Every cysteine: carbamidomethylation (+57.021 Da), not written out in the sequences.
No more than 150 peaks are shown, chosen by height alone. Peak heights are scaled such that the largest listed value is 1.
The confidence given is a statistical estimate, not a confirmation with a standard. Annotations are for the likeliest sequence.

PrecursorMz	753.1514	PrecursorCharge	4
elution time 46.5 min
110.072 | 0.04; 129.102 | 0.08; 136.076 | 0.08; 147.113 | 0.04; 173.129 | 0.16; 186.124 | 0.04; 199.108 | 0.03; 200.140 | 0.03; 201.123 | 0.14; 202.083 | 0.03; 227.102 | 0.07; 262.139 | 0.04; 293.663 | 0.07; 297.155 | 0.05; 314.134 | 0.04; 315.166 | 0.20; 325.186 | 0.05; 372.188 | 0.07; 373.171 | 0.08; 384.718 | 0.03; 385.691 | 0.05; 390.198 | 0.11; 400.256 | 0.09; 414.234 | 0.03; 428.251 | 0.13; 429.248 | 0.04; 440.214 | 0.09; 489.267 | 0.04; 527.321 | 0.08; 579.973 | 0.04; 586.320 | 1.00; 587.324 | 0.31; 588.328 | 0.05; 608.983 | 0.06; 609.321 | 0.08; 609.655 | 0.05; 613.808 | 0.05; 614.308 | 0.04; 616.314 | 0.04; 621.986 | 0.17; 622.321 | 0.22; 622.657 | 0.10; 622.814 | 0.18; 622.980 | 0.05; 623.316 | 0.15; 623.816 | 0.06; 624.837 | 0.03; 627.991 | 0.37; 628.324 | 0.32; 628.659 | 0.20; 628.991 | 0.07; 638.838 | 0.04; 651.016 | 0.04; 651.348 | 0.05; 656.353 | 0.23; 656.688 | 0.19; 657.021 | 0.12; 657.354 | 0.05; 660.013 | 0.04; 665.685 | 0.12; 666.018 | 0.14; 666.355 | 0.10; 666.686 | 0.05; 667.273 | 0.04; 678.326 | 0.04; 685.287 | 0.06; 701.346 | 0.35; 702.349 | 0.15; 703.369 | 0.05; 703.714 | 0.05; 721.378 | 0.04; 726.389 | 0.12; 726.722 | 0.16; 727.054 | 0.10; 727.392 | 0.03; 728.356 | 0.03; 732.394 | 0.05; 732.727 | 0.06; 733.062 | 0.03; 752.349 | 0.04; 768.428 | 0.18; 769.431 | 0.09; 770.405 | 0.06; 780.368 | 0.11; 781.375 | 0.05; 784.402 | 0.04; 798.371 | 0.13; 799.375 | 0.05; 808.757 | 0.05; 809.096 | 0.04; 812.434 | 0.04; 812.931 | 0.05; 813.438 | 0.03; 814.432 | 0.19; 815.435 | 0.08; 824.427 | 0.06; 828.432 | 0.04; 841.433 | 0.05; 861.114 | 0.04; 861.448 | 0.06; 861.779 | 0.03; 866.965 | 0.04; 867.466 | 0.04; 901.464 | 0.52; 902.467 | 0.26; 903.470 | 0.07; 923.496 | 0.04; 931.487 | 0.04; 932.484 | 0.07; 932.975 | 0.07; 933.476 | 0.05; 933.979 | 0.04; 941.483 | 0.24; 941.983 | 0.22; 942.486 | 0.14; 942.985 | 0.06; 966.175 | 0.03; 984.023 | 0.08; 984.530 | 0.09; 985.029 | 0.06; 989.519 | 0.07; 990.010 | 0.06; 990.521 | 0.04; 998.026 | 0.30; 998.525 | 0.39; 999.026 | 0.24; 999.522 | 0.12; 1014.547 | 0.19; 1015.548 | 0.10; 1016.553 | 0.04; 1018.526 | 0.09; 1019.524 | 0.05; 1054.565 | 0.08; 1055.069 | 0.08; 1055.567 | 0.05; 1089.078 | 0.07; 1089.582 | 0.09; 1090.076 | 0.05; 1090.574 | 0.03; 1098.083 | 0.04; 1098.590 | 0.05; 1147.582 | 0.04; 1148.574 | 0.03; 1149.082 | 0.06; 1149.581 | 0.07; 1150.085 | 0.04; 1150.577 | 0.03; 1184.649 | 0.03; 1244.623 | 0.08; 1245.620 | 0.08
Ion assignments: {"586.320": "y5", "901.464": "y8", "998.525": "b19 2+ 13C", "627.991": "b18 3+", "701.346": "y6", "628.324": "b18 3+ 13C", "587.324": "y5 13C", "998.026": "b19 2+", "902.467": "y8 13C", "941.483": "b18 2+", "999.026": "b19 2+ 13C2", "941.983": "b18 2+ 13C", "315.166": "b3", "628.659": "b18 3+ 13C2", "814.432": "y7", "1014.547": "y9", "173.129": "a2", "702.349": "y6 13C", "942.486": "b18 2+ 13C2", "666.018": "b19 3+ 13C", "201.123": "b2", "428.251": "b4", "665.685": "b19 3+", "999.522": "b19 2+ 13C3", "390.198": "y3", "1015.548": "y9 13C", "666.355": "b19 3+ 13C2", "1089.582": "b21-H2O 2+ 13C", "400.256": "a4", "440.214": "internal DPVQ", "373.171": "y3-NH3", "815.435": "y7 13C", "609.321": "b17 3+ 13C", "1055.069": "b20 2+ 13C", "129.102": "y1-H2O", "527.321": "b5", "1054.565": "b20 2+", "372.188": "y3-H2O", "989.519": "b19-NH3 2+", "903.470": "y8 13C2", "293.663": "y5 2+", "628.991": "b18 3+ 13C3", "932.484": "b18-H2O 2+", "1149.581": "y21 2+ 13C", "1089.078": "b21-H2O 2+", "942.985": "b18 2+ 13C3", "861.448": "y24 3+ 13C", "1149.082": "y21 2+", "732.727": "b21 3+ 13C", "608.983": "b17 3+", "325.186": "internal PVQ", "1055.567": "b20 2+ 13C2", "588.328": "y5 13C2", "666.686": "b19 3+ 13C3", "609.655": "b17 3+ 13C2", "812.931": "b15 2+ 13C", "297.155": "b3-H2O", "1090.076": "b21-H2O 2+ 13C2", "732.394": "b21 3+", "1098.590": "b21 2+ 13C", "489.267": "y4", "1016.553": "y9 13C2", "186.124": "internal GK", "861.114": "y24 3+", "110.072": "H immonium", "579.973": "b16 3+", "262.139": "y2", "147.113": "y1", "812.434": "b15 2+", "314.134": "internal PSE", "1150.085": "y21 2+ 13C2", "866.965": "y16 2+", "638.838": "b12 2+", "867.466": "y16 2+ 13C", "1098.083": "b21 2+", "861.779": "y24 3+ 13C2", "733.062": "b21 3+ 13C2", "414.234": "internal SNLV", "1090.574": "b21-H2O 2+ 13C3", "202.083": "internal SN", "1150.577": "y21 2+ 13C3", "1184.649": "y11", "813.438": "b15 2+ 13C2"}
Ranked matches:
* LSNLVGKPSENHPLHNSGLLSLDPVQDK isolated at M+1, high
PTMs: none | Share of listed intensity explained: 67% | Bond coverage: 19 of 27 | Protein: Mediator of RNA polymerase II transcription subunit 27 (MED27, Q6P2C8) | Position in protein: 73-100 | Species: Homo sapiens | Measured neutral mass: 3008.576 Da (M+1 peak) | Stretches of unproven order: L1-S2, G6-K7, P8-H12, P13-H15

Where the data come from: Sample organism: Homo sapiens. The peptides result from digestion with trypsin. Fragmentation: HCD.